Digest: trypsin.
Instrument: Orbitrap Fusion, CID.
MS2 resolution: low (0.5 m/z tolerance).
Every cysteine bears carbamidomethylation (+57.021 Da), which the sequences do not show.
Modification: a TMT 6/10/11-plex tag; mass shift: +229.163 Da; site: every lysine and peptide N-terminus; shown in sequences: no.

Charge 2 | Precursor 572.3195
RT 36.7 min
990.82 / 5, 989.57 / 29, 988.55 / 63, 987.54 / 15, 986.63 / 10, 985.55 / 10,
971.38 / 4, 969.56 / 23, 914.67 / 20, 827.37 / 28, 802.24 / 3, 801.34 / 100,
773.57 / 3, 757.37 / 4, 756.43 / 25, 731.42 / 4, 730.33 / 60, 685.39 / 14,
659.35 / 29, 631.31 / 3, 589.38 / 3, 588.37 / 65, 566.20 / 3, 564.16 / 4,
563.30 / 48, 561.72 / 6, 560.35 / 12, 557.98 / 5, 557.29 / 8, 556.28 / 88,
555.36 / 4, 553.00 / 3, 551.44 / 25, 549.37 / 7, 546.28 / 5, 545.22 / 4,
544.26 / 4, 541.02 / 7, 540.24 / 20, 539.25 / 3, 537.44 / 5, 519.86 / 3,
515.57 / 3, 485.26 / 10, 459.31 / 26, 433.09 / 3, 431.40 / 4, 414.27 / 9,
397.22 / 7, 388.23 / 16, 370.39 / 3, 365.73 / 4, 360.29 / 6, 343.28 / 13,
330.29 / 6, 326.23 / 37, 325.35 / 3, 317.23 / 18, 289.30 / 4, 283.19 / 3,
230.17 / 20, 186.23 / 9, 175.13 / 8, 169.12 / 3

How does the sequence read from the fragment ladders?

The neutral mass is 1142.624 Da for the 2+ precursor at m/z 572.3195.

y ladder as read from the C-terminus, with water plus a proton (19.018) as the base:
y1 175.13: +156.11 = R
y3 343.28: +168.15 = a gap, perhaps A + P
y4 414.27: +70.99 = A
y5 485.26: +70.99 = A
y6 556.28: +71.02 = A
y7 685.39: +129.11 = E
y8 756.43: +71.04 = A
y9 827.37: +70.94 = A
Intact peptide (MH+) less the final y ion: 316.26 = S with the terminal +229.16

The b ladder begins at 1.007 (a proton) and is read from the N-terminus:
b1 317.23: +316.22 = S with the terminal +229.16
b2 388.23: +71.00 = A
b3 459.31: +71.08 = A
b4 588.37: +129.06 = E
b5 659.35: +70.98 = A
b6 730.33: +70.98 = A
b7 801.34: +71.01 = A
b9 969.56: +168.22 = a gap, perhaps A + P
End of the b ladder to MH+ - H2O: 156.06 = R

Combined: SAAEAAA[168.22 Da]R. These steps give only the mass of each gap.

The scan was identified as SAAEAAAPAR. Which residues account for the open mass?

- PA: calculated 168.090, observed 168.22
The whole peptide comes to 1142.625 Da, against 1142.624 measured.

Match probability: 0.99
Fragment annotation:
- 175.13: y1
- 289.30: a1
- 317.23: b1
- 326.23: y3-NH3
- 343.28: y3
- 360.29: a2
- 388.23: b2
- 397.22: y4-NH3
- 414.27: y4
- 431.40: a3
- 459.31: b3
- 485.26: y5
- 539.25: y6-NH3
- 556.28: y6
- 557.29: y6 13C
- 560.35: a4
- 563.30: p-H2O 2+
- 588.37: b4
- 589.38: b4 13C
- 659.35: b5
- 685.39: y7
- 730.33: b6
- 731.42: b6 13C
- 756.43: y8
- 757.37: y8 13C
- 801.34: b7
- 802.24: b7 13C
- 827.37: y9
- 969.56: b9